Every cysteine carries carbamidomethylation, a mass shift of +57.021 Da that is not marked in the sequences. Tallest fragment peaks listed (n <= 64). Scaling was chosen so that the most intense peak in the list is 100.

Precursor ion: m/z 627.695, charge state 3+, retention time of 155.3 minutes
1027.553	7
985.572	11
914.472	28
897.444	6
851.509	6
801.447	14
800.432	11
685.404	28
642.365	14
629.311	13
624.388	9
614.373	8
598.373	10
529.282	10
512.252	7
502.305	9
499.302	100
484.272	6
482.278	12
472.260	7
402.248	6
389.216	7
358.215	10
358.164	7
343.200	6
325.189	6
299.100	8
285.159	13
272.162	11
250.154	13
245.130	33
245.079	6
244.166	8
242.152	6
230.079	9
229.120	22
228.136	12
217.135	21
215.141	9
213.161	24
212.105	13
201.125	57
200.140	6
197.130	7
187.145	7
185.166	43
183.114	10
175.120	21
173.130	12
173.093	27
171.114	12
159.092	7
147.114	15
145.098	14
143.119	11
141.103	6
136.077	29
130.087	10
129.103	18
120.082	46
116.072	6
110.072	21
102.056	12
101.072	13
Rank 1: VLPFINGLINDSVPNIR
Probability: 0.99
Modifications: none
Share of listed intensity explained: 43%
Bonds covered: 9 of 16
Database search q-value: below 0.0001
Protein: Protein phosphatase 2A structural subunit (TPD3, Q5ADN1)
Observed mass: 1880.063 Da
Assigned peaks:
120.08: F immonium
175.12: y1
185.17: a2
213.16: b2
250.15: y4 2+
285.16: internal ING
325.19: internal PNI
358.22: internal LPF
402.25: y3
472.26: internal PFIN
482.28: y4-NH3
499.30: y4
529.28: internal PFING
598.37: y5
642.37: internal PFINGL
685.40: y6
800.43: y7
897.44: y8-NH3
914.47: y8
1027.55: y9

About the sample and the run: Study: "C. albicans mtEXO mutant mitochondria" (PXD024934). The biological material was derived from Candida albicans. The proteins had been digested by trypsin. Which instrument and fragmentation? LTQ Orbitrap Elite and HCD.